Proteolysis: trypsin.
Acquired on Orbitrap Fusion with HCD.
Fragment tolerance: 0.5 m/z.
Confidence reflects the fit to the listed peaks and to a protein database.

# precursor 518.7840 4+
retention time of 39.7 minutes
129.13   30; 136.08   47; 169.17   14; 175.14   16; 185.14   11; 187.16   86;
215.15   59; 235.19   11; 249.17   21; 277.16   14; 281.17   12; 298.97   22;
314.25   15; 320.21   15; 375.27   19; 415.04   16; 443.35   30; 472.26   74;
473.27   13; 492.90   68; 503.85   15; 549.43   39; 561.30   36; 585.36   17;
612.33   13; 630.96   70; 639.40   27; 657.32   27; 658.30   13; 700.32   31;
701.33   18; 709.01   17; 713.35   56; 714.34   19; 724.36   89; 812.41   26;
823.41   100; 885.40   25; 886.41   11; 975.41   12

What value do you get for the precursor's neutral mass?
Take the m/z, subtract 1.00728, multiply what remains by 4, and you get 2071.107 Da.

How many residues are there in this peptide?
The peptide has 18 residues.

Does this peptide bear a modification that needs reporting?
None to report.

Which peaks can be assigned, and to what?
472.26 y4 | 630.96 y11++ | 492.90 y9++ | 713.35 b6 or y6 | 136.08 Imm-Y | 549.43 y10++ | 443.35 y8++ | 639.40 b5-NH3 | 812.41 b7 | 885.40 y8 | 375.27 y3 | 585.36 y5 | 709.01 y13++ | 175.14 y1 | 473.27 y4 M+1 | 975.41 b8 | 886.41 y8 M+1

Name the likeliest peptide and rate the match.
ERIEQGVYLVGDKLPAER
Certainty: 0.99

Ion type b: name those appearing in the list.
b7 and b8.

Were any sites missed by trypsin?
Yes, 2: after R2 and K13.